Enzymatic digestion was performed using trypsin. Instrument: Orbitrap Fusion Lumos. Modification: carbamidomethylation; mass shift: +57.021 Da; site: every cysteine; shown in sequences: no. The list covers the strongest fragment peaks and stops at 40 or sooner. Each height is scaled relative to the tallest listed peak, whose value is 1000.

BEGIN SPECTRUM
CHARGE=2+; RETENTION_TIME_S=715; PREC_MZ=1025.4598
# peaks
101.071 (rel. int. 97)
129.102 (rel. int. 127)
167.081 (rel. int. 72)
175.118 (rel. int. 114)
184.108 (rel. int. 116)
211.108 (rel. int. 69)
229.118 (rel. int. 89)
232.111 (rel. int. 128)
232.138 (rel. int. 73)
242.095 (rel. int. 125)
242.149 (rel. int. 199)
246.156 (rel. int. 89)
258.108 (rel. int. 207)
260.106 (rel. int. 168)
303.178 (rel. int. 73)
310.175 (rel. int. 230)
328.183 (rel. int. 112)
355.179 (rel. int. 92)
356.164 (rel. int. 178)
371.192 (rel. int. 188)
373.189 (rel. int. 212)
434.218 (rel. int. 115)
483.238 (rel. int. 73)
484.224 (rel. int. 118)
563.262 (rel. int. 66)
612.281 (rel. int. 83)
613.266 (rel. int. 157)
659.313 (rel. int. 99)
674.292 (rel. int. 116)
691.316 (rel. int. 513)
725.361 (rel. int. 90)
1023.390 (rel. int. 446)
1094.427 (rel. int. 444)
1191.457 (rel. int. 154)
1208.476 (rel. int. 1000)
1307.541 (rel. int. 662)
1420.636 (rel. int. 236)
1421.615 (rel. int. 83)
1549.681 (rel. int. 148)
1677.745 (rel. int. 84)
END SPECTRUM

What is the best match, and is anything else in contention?
QMLQELVNAGCDQEMAGR (prob. 99%)

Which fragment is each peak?
101.07 a1
175.12 y1
232.11 a2
232.14 y2
242.10 b2-18
242.15 int LQ
258.11 int QE
260.11 b2
303.18 y3
355.18 b3-18
356.16 b3-17
371.19 int LQE
373.19 b3
434.22 y4
483.24 b4-18
484.22 b4-17
563.26 y5
612.28 b5-18
613.27 b5-17
674.29 y6-17
691.32 y6
725.36 b6-18
1023.39 y9
1094.43 y10
1191.46 y11-17
1208.48 y11
1307.54 y12
1420.64 y13
1549.68 y14
1677.75 y15

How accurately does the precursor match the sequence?
-1.3 ppm, based on a calculated m/z of 1025.4612.